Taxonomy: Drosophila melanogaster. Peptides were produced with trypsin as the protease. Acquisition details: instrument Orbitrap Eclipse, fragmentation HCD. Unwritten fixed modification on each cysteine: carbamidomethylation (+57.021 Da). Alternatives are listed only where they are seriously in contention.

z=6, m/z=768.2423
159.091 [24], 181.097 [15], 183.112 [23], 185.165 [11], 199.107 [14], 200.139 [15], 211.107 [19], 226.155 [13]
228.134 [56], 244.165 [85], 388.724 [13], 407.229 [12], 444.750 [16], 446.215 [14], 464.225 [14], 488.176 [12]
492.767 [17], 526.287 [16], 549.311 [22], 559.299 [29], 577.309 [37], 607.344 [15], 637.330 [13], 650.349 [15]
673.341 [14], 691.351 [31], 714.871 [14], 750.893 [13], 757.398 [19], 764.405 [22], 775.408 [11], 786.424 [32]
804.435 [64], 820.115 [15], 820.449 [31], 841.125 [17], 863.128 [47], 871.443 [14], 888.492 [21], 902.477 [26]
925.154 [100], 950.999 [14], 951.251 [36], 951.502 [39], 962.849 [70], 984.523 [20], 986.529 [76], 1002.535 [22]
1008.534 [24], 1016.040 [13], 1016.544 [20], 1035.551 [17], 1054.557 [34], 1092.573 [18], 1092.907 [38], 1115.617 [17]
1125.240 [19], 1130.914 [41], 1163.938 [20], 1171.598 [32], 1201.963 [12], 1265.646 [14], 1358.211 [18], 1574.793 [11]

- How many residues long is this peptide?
  It contains 40 residues.

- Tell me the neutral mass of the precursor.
  The value is 4603.410 Da, the product of (m/z − 1.00728) and 6.

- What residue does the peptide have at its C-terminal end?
  Residue: lysine (K).

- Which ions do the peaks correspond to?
  244.165 y2 +PK; 407.229 y3 +Y; 607.344 y5 +SL; 1008.534 y9; 1171.598 y10 +Y; 650.349 y11++ +K; 714.871 y12++ +E; 764.405 y13++ +V; 902.477 y15++ +YL; 1016.040 y17++ +QV; 820.115 y21+++; 863.128 y22+++ +E; 925.154 y23+++ +W; 962.849 y24+++ +L; 986.529 y25+++ +A; 1035.551 y26+++ +F; 1054.557 y27+++ +G; 1092.573 y28+++ +N; 1130.914 y29+++ +D; 1163.938 y30+++ +V; 228.134 b2 +IN; 691.351 b6; 804.435 b7 +I; 1002.535 b9 +PT; 1115.617 b10 +L; 750.893 b14++; 226.155 y2-H2O; 211.107 b2-NH3; 673.341 b6-H2O; 786.424 b7-H2O; 984.523 b9-H2O; 492.767 b9-H2O++; 549.311 b10-H2O++; 200.139 a2; 181.097 int. PT-H2O; 199.107 int. PT; 464.225 int. PQHT; 526.287 int. PTLVD; 577.309 int. PQHTI; 159.091 imm. W; 820.449 y21+++ isotope; 1016.544 y17++ isotope; 1092.907 y28+++ isotope

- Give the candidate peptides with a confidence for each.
  INPQHTIPTLVDNGFALWESRAIQVYLVEKYGKTDSLYPK
Probability: 0.99
Also possible: none close

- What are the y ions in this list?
  y2, y3, y5, y9, y10, y11, y12, y13, y15, y17, y21, y22, y23, y24, y25, y26, y27, y28, y29 and y30.